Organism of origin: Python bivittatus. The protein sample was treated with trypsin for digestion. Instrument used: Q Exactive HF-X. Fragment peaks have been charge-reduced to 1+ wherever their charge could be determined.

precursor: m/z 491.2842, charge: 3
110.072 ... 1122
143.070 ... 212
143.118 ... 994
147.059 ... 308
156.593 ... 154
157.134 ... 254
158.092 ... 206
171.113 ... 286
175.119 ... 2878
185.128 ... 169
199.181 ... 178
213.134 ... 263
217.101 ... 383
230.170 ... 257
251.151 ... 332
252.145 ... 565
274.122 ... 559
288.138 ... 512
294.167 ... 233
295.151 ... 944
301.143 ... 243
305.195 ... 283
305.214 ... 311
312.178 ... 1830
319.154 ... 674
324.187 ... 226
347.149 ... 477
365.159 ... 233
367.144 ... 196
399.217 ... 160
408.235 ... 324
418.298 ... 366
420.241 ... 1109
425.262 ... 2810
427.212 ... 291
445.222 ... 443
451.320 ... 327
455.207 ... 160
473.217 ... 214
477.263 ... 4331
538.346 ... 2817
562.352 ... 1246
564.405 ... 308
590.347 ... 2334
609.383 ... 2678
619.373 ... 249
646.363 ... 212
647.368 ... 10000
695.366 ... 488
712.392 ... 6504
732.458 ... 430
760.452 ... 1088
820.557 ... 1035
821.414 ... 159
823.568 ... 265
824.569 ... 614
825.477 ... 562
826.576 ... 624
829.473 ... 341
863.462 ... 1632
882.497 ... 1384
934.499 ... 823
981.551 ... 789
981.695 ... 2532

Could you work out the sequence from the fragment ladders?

Precursor record: m/z 491.2842 | charge 3+ | neutral mass 1470.831 Da.

y ladder as read from the C-terminus, with water plus a proton (19.018) as the base:
y1 175.119: +156.101 = R
y2 312.178: +137.059 = H
y3 425.262: +113.084 = L/I
y4 538.346: +113.084 = L/I
y5 609.383: +71.037 = A
y6 712.392: +103.009 = C
y7 825.477: +113.085 = L/I
y8 882.497: +57.020 = G
From the last y ion up to MH+: 589.34 = a gap that could be E + R, or V + W, after taking off the terminal +304.21

b ladder (N-terminus first), start = proton (1.007):
b1 420.241: +419.234 = D with the terminal +304.21
b2 477.263: +57.022 = G
b3 590.347: +113.084 = L/I
b4 647.368: +57.021 = G
b5 760.452: +113.084 = L/I
b6 863.462: +103.010 = C
b7 934.499: +71.037 = A

Match = (tmtpro)-DGLGLCALIHR, mass (calc.) = 1470.830 Da. The mass differences alone cannot distinguish L from I.

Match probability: 0.99
Identified fragments:
b_4 647.368
y_6 712.392
b_2 477.263
y_1 175.119
y_4 538.346
y_3 425.262
y_5 609.383
b_3 590.347
y_2 312.178
b_6 863.462
y_8 882.497
a_3 562.352
immonium H 110.072
b_1 420.241
b_5 760.452
int GL-CO 143.118
y_2-NH3 295.151
b_7 934.499
y_7 825.477
int GLC 274.122
int LCA 288.138
y_6-NH3 695.366
a_5 732.458
int LC 217.101
int IH 251.151
y_3-NH3 408.235
cleaved tag 305.214
int GL 171.113
y_5++ 305.195
y_3++ 213.134
int AL-CO 157.134
a_4 619.373
y_2-H2O 294.167
y_1-NH3 158.092
int AL 185.128
y_2++ 156.593